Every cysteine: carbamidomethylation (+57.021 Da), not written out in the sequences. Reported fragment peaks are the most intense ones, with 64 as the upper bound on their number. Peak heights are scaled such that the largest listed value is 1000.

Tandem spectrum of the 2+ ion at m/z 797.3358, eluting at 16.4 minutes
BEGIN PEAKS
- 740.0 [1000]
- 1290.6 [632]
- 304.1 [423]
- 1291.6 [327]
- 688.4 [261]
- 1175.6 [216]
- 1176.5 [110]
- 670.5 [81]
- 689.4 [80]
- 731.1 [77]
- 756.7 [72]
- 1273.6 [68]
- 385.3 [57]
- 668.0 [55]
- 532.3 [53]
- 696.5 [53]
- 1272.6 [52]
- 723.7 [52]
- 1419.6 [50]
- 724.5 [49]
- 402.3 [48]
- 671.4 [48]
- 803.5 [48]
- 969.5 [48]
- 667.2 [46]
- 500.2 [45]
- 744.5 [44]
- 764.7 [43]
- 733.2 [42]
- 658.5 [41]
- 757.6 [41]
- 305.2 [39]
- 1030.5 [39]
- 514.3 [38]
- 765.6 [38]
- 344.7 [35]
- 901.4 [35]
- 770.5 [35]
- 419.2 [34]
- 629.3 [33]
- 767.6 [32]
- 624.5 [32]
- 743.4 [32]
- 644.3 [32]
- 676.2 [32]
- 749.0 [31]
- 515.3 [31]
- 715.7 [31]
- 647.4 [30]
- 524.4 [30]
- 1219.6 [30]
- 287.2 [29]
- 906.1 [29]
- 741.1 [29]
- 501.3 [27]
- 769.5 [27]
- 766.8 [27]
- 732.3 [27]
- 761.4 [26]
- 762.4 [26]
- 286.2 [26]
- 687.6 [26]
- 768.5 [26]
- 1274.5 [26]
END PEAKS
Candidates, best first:
- DSSQEEDDIRDER, probability 0.95
- DSSQEEDDRIDER, probability 0.05
The peaks leave doubt about the order of one residue pair.
Modified residues: none | Elemental formula: C60H96N20O31 | Precursor mass error: +1.3 ppm | Bond coverage: 9 of 12 | Measured neutral mass: 1592.657 Da | Residues whose order the peaks leave open: S3-Q4, E6-D7, I9-R10
Marked peaks, assuming the first: y2-18 286.2, y2-17 287.2, y2 304.1, y3 419.2, y8^2 524.4, y5-18 670.5, y5 688.4, y5 isotope 689.4, y11^2 696.5, y12^2 740.0, y6 803.5, y7-17 901.4, y8-17 1030.5, b10 1175.6, y9 1176.5, b11-18 1272.6, b11-17 1273.6, b11-17 isotope 1274.5, b11 1290.6, b11 isotope 1291.6, b12 1419.6

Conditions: Taxon: Homo sapiens. Recorded for this sample: strain: HEK293 Flp-In T-REx; material: cells; genotype: tetracycline-inducible BirA*-glucocorticoid receptor (wild type GR); treatment: vehicle (ethanol); time: 2 h; temperature: 37 °C (no heat shock); extract: SUMO2/3 immunoprecipitation. Digestion protease: trypsin. Fragmentation by CID; spectra measured on LTQ Orbitrap Elite. The fragment scans are low resolution (about ±0.5 m/z).